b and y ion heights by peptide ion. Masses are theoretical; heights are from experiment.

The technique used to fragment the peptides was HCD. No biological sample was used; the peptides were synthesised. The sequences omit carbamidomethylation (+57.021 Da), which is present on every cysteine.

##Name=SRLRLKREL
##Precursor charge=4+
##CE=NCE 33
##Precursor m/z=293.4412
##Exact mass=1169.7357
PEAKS
132.102=0.24 = y1
244.140=0.50 = b2
257.166=1.00 = b4^2
273.174=0.06 = y4^2
304.207=0.77 = b7^3
313.708=0.08 = b5^2
347.221=0.17 = b8^3
357.224=0.14 = b3
377.756=0.46 = b6^2
407.767=0.45 = y6^2
417.246=0.20 = y3
455.806=0.18 = b7^2
464.309=0.16 = y7^2
545.341=0.35 = y4
626.410=0.08 = b5
658.425=0.10 = y5

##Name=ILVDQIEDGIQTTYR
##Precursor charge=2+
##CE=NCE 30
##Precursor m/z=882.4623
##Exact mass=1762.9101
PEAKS
175.119=0.14 = y1
227.175=0.88 = b2
326.244=0.09 = b3
338.182=0.08 = y2
439.230=0.13 = y3
441.271=0.07 = b4
540.278=0.20 = y4
569.329=0.20 = b5
668.336=0.31 = y5
682.413=0.05 = b6
781.420=0.09 = y6
838.442=0.51 = y7
953.469=0.38 = y8
1082.511=1.00 = y9
1195.595=0.51 = y10
1323.654=0.18 = y11
1438.681=0.55 = y12
1537.749=0.23 = y13

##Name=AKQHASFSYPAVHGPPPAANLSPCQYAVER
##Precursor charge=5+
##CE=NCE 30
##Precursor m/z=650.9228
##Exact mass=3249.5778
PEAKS
110.071=0.09 = H immonium
175.119=0.08 = y1
200.139=0.05 = b2
233.132=0.01 = b4^2
304.162=0.07 = y2
312.167=0.02 = b6^2
319.169=0.01 = y5^2
385.701=0.02 = b7^2
403.230=0.09 = y3
429.217=0.04 = b8^2
463.213=0.05 = y7^2
465.257=0.04 = b4
474.267=0.15 = y4
475.574=0.02 = b13^3
494.581=0.11 = b14^3
510.749=0.18 = b9^2
511.740=1.00 = y8^2
526.932=0.31 = b15^3
536.294=0.07 = b5
555.256=0.14 = y9^2
559.275=0.20 = b10^2
559.283=0.20 = b16^3
591.634=0.05 = b17^3
594.793=0.04 = b11^2
615.313=0.34 = b18^3
637.330=0.26 = y5
638.992=0.11 = b19^3
644.328=0.05 = b12^2
677.006=0.14 = b20^3
712.857=0.03 = b13^2
714.701=0.05 = b21^3
741.368=0.08 = b14^2
743.711=0.03 = b22^3
744.372=0.05 = y21^3
765.389=0.20 = y6
770.394=0.04 = b7
789.894=0.09 = b15^2
829.406=0.03 = b24^3
838.421=0.07 = b16^2
857.426=0.03 = b8
922.466=0.31 = b18^2
925.420=0.13 = y7
957.984=0.41 = b19^2
1015.006=0.23 = b20^2
1020.490=0.09 = b9
1022.472=0.83 = y8
1109.504=0.13 = y9
1424.685=0.01 = b27^2
1424.707=0.01 = b13

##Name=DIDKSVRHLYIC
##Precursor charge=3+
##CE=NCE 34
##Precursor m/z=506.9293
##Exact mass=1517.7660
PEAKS
179.048=1.00 = y1
229.118=0.05 = b2
292.133=0.12 = y2
344.145=0.01 = b3
407.725=0.01 = b7^2
431.224=0.01 = y6^2
455.196=0.01 = y3
472.240=0.01 = b4
476.254=0.09 = b8^2
532.796=0.43 = b9^2
559.272=0.01 = b5
614.328=0.66 = b10^2
645.835=0.03 = y10^2
658.341=0.01 = b6
670.870=0.10 = b11^2
814.442=0.01 = b7
951.501=0.01 = b8
1047.540=0.01 = y8
1064.585=0.01 = b9
1227.648=0.01 = b10

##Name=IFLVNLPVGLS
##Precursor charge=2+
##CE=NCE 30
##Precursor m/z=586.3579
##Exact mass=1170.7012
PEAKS
106.050=0.32 = y1
219.134=0.26 = y2
261.160=0.95 = b2
276.155=0.06 = y3
374.244=1.00 = b3
472.277=0.81 = y5
473.312=0.42 = b4
585.361=0.27 = y6
587.355=0.44 = b5
700.439=0.84 = b6
797.492=0.09 = b7
896.560=0.07 = b8
953.582=0.44 = b9

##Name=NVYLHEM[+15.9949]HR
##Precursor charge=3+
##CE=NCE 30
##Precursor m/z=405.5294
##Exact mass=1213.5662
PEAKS
175.119=0.39 = y1
214.119=0.09 = b2
312.178=0.11 = y2
363.161=1.00 = y5^2
419.703=0.55 = y6^2
459.213=0.08 = y3
501.235=0.48 = y7^2
588.256=0.34 = y4
725.315=0.24 = y5
838.399=0.03 = y6

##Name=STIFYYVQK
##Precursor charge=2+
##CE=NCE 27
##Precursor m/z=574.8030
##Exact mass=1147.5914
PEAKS
147.113=0.10 = y1
189.087=0.48 = b2
275.171=0.17 = y2
302.171=0.16 = b3
350.687=0.01 = y5^2
374.240=0.15 = y3
424.221=0.07 = y6^2
449.239=0.05 = b4
480.763=0.14 = y7^2
531.287=0.01 = y8^2
537.303=0.25 = y4
612.303=0.01 = b5
700.366=0.58 = y5
775.366=0.01 = b6
847.435=1.00 = y6
874.435=0.01 = b7
960.519=0.36 = y7
1061.567=0.01 = y8

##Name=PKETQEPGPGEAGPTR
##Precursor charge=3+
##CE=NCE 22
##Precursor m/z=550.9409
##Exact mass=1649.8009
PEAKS
175.119=0.01 = y1
187.113=0.01 = y3^2
215.624=0.01 = y4^2
226.155=0.03 = b2
355.198=0.02 = b3
357.177=0.08 = b6^2
373.219=0.07 = y3
392.701=0.44 = y8^2
405.703=0.09 = b7^2
421.212=0.02 = y9^2
430.241=0.23 = y4
434.214=0.10 = b8^2
456.245=0.04 = b4
469.738=1.00 = y10^2
482.740=0.05 = b9^2
501.278=0.21 = y5
511.251=0.07 = b10^2
534.259=0.16 = y11^2
575.772=0.20 = b11^2
584.304=0.09 = b5
598.289=0.02 = y12^2
611.291=0.17 = b12^2
630.321=0.06 = y6
639.802=0.05 = b13^2
687.342=0.08 = y7
713.334=0.38 = y14^2
713.346=0.38 = b6
777.381=0.03 = y15^2
784.395=0.12 = y8
841.416=0.06 = y9
867.421=0.16 = b8
938.469=0.10 = y10

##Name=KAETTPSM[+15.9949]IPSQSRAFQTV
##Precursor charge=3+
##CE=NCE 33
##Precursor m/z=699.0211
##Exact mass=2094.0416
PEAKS
118.086=0.21 = y1
200.139=0.05 = b2
219.134=0.53 = y2
314.669=0.03 = b6^2
329.182=0.19 = b3
347.193=0.04 = y3
358.185=0.02 = b7^2
430.230=0.08 = b4
431.702=0.08 = b8^2
488.244=0.07 = b9^2
531.277=0.54 = b5
560.791=0.19 = y10^2
628.330=0.04 = b6
715.362=0.18 = b7
721.399=0.04 = y6
765.883=0.03 = b14^2
801.401=0.05 = b15^2
808.431=0.12 = y7
862.398=0.59 = b8
874.935=0.06 = b16^2
883.941=0.03 = y16^2
936.490=0.11 = y8
938.965=0.14 = b17^2
975.482=0.27 = b9
989.489=0.04 = b18^2
1023.522=0.22 = y9
1120.575=1.00 = y10
1233.659=0.03 = y11

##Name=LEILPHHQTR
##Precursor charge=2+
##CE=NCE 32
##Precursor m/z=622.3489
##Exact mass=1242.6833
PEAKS
175.119=0.04 = y1
243.134=0.65 = b2
276.167=0.02 = y2
339.675=0.13 = y5^2
356.218=0.35 = b3
388.202=0.36 = y6^2
404.225=0.05 = y3
444.744=0.11 = y7^2
469.302=0.02 = b4
501.286=0.07 = y8^2
541.284=0.15 = y4
565.807=0.04 = y9^2
678.343=0.09 = y5
703.414=0.01 = b6
775.396=1.00 = y6
840.473=0.01 = b7
888.480=0.14 = y7
1001.564=0.09 = y8
1130.607=0.01 = y9

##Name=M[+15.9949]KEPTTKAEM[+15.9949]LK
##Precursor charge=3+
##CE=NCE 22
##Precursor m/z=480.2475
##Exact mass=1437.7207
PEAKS
147.113=0.07 = y1
276.138=0.17 = b2
304.160=0.03 = y5^2
352.668=0.04 = b6^2
368.207=0.12 = y6^2
405.180=0.41 = b3
407.232=0.05 = y3
416.715=0.14 = b7^2
418.731=0.13 = y7^2
452.234=0.11 = b8^2
516.755=0.05 = b9^2
517.781=1.00 = y9^2
536.275=0.11 = y4
582.302=0.49 = y10^2
590.273=0.07 = b10^2
603.281=0.08 = b5
607.312=0.37 = y5
646.350=0.16 = y11^2
646.815=0.15 = b11^2
704.328=0.14 = b6
735.407=0.07 = y6
836.455=0.06 = y7

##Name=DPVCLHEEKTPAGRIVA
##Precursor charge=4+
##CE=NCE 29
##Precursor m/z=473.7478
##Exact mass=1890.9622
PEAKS
189.123=0.03 = y2
213.087=0.10 = b2
312.155=0.02 = b3
342.214=0.48 = y7^2
392.737=0.06 = y8^2
436.574=0.04 = y12^3
474.268=1.00 = y13^3
515.330=0.16 = y5
527.612=0.15 = y14^3
554.758=0.03 = b9^2
560.635=0.33 = y15^3
585.828=0.06 = y11^2
586.367=0.14 = y6
592.986=0.07 = y16^3
654.357=0.08 = y12^2
683.420=0.30 = y7
710.899=0.06 = y13^2
784.468=0.04 = y8
790.914=0.04 = y14^2

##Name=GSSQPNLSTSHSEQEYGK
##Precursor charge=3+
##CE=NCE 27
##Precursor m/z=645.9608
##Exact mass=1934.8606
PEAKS
145.061=0.04 = b2
147.113=0.02 = y1
204.134=0.01 = y2
360.151=0.03 = b4
367.198=0.02 = y3
496.240=0.01 = y4
583.260=0.01 = y10^2
592.271=0.04 = b12^2
624.299=0.01 = y5
626.776=0.05 = y11^2
683.318=0.03 = y12^2
684.331=0.01 = b7
740.339=0.04 = y13^2
753.341=0.01 = y6
771.363=0.01 = b8
788.866=1.00 = y14^2
840.373=0.02 = y7
852.895=0.02 = y15^2
896.411=0.03 = y16^2
977.432=0.02 = y8
1064.464=0.01 = y9
1165.512=0.01 = y10
1252.544=0.02 = y11
1365.628=0.01 = y12

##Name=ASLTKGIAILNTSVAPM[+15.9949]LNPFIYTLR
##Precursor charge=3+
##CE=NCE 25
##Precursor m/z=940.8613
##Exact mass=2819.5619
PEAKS
159.076=0.01 = b2
175.119=0.03 = y1
272.160=0.01 = b3
288.203=0.02 = y2
373.208=0.03 = b4
389.251=0.07 = y3
428.269=0.02 = b9^2
455.263=0.03 = y7^2
484.811=0.03 = b10^2
501.303=0.02 = b5
512.285=0.01 = y8^2
541.832=0.07 = b11^2
552.314=0.15 = y4
558.325=0.02 = b6
592.356=0.15 = b12^2
635.872=0.04 = b13^2
642.344=0.02 = y10^2
665.398=0.04 = y5
671.409=0.10 = b7
685.406=0.02 = b14^2
690.871=1.00 = y11^2
720.925=0.05 = b15^2
726.389=0.27 = y12^2
742.446=0.07 = b8
769.451=0.01 = b16^2
775.924=0.01 = y13^2
812.466=0.02 = y6
819.440=0.01 = y14^2
842.969=0.01 = b17^2
855.530=0.15 = b9
899.511=0.01 = b18^2
909.519=0.25 = y7
956.532=0.02 = b19^2
968.614=0.09 = b10
1023.562=0.11 = y8
1082.657=0.04 = b11
1135.135=0.01 = b22^2
1136.646=0.06 = y9
1183.704=0.02 = b12
1270.737=0.03 = b13
1283.682=0.02 = y10
1369.805=0.06 = b14
1380.734=0.51 = y11
1440.842=0.16 = b15
1451.771=0.13 = y12
1550.840=0.02 = y13
1637.872=0.01 = y14
1738.920=0.01 = y15